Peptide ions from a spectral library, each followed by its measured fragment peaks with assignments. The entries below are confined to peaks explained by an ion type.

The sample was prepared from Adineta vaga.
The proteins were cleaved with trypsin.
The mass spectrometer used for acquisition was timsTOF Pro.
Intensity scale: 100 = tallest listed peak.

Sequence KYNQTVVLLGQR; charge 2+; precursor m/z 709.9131
360.2009 2 y(3)+
406.2100 1 b(3)+
473.2838 2 y(4)+
586.3677 4 y(5)+
635.3150 1 b(5)+
685.4368 6 y(6)+
734.3830 2 b(6)+
784.5056 6 y(7)+
833.4525 1 b(7)+
885.5541 7 y(8)+
1013.6115 3 y(9)+
1127.6542 7 y(10)+
1290.7180 3 y(11)+
1418.8153 100 precursor+
Est. probability: 99%

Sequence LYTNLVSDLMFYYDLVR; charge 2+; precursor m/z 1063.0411
492.2441 25 b(4)+
502.2999 11 y(4)+
577.3370 18 a(5)+
605.3301 28 b(5)+
665.3613 17 y(5)+
686.3823 22 b(6)-H2O+
687.3740 14 b(6)-NH3+
704.3975 33 b(6)+
774.3928 5 b(7)-NH3+
791.4303 11 b(7)+
828.4250 26 y(6)+
874.4426 5 y(14)++
975.4800 15 y(7)+
991.5491 8 a(9)+
1019.5496 6 b(9)+
1106.5237 23 y(8)+
1421.6818 20 y(11)+
2125.0713 100 precursor+
Est. probability: 99%

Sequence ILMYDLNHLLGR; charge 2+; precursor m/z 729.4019
227.1740 8 b(2)+
345.2237 8 y(3)+
358.2178 6 b(3)+
410.1411 4 MYD internal
458.3101 10 y(4)+
595.3685 16 y(5)+
607.3076 5 y(10)-H2O++
692.3776 4 y(6)-NH3+
709.4099 24 y(6)+
720.3940 6 precursor-H2O++
805.4714 2 y(7)-NH3+
822.4954 25 y(7)+
937.5237 33 y(8)+
1000.4865 4 b(8)+
1100.5846 58 y(9)+
1113.5677 3 b(9)+
1214.5857 2 y(10)-NH3+
1231.6252 100 y(10)+
1327.6874 5 y(11)-NH3+
1344.7115 42 y(11)+
1457.7952 94 precursor+
Est. probability: 99%

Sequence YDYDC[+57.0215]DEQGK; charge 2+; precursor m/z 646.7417
251.1034 15 a(2)+
279.0969 18 b(2)+
332.1967 4 y(3)+
439.1272 4 YDC[+57.0215] internal
461.2356 11 y(4)+
520.1368 5 DC[+57.0215]DE internal
554.1569 7 DYDC[+57.0215] internal
557.1843 8 b(4)+
559.2383 4 y(5)-NH3+
576.2596 14 y(5)+
718.2889 5 y(6)-H2O+
719.2606 5 y(6)-NH3+
736.2946 69 y(6)+
832.2441 9 b(6)+
833.3155 5 y(7)-H2O+
834.2921 11 y(7)-NH3+
851.3193 95 y(7)+
997.3638 11 y(8)-NH3+
1014.3831 100 y(8)+
1111.3853 10 y(9)-H2O+
1129.4119 56 y(9)+
1292.4735 21 precursor+
Est. probability: 99%